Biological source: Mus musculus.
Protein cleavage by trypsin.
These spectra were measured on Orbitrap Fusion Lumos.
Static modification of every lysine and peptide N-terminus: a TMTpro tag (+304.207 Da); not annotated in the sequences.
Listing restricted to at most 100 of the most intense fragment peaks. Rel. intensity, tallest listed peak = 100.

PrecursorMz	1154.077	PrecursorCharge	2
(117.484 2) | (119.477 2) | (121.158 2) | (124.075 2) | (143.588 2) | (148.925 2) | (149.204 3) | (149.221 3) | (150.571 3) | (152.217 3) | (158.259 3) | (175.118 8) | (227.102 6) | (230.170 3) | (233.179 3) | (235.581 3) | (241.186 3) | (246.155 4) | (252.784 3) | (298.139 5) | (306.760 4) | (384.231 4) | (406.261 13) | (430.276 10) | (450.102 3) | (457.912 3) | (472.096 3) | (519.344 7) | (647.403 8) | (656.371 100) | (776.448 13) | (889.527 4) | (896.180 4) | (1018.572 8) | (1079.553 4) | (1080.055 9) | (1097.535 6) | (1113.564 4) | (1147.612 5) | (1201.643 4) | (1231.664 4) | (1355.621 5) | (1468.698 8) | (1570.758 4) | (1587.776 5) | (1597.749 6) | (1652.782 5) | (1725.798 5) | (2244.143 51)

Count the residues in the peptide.
Number of residues: 17.

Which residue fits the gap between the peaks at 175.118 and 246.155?
Measured gap 71.037 versus residue mass 71.037: a match to alanine (A).

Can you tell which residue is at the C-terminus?
Arginine, written R.

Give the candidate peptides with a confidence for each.
TLQELEEM(ox)QNDPEAIAR, 0.99

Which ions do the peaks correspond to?
175.12: y1+, 227.10: internal PE, 246.16: y2+, 298.14: internal PEA, 406.26: b1+, 430.28: y4+, 519.34: b2+, 647.40: b3+, 656.37: y6+, 776.45: b4+, 889.53: b5+, 1018.57: b6+, 1147.61: b7+, 1587.78: b11-CH4SO+

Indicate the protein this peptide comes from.
Vacuolar protein sorting-associated protein 37C (Vps37c, Q8R105), residues 8 to 24.

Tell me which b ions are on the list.
b1, b2, b3, b4, b5, b6 and b7.

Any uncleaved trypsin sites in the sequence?
None present.

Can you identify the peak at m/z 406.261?
The signal at m/z 406.261 corresponds to b1+, namely the first residue (T), charge 1+.